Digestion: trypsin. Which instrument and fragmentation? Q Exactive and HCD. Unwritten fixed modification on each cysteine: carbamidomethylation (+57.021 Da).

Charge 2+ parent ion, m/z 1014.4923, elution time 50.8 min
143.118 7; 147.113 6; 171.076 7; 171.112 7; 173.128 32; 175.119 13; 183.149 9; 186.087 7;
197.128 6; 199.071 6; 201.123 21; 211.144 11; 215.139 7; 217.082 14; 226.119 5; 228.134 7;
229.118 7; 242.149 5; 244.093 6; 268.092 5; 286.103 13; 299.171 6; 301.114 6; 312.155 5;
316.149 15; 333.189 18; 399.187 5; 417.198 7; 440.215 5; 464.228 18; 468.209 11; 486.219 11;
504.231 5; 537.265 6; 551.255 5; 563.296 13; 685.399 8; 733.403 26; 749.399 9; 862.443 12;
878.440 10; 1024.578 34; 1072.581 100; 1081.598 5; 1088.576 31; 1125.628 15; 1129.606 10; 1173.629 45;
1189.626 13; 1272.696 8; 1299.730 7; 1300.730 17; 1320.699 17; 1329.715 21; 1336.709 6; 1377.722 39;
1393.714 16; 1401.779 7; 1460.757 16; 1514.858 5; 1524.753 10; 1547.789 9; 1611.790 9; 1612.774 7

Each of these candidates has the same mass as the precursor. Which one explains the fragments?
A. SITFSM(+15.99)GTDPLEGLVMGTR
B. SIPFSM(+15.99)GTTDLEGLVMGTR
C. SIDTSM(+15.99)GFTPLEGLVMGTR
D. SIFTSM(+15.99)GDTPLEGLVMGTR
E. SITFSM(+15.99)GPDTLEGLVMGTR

SIDTSM(+15.99)GFTPLEGLVMGTR, choice C. The number of matched b and y ions is 8 for A, 7 for B, 16 for C, 9 for D and 7 for E.

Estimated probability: 0.99
Explained peaks: 143.12 -> int GL-CO, 171.11 -> int GL, 173.13 -> a2, 175.12 -> y1, 183.15 -> int PL-CO, 199.07 -> int DT-H2O, 201.12 -> b2, 211.14 -> int PL, 217.08 -> int DT, 229.12 -> int ID, 316.15 -> b3, 333.19 -> y3, 399.19 -> b4-H2O, 417.20 -> b4, 464.23 -> y4, 486.22 -> b5-H2O, 504.23 -> b5, 563.30 -> y5, 733.40 -> y7, 862.44 -> y8, 1072.58 -> y10, 1173.63 -> y11, 1320.70 -> y12, 1377.72 -> y13, 1460.76 -> y14-CH4SO, 1524.75 -> y14, 1547.79 -> y15-CH4SO, 1611.79 -> y15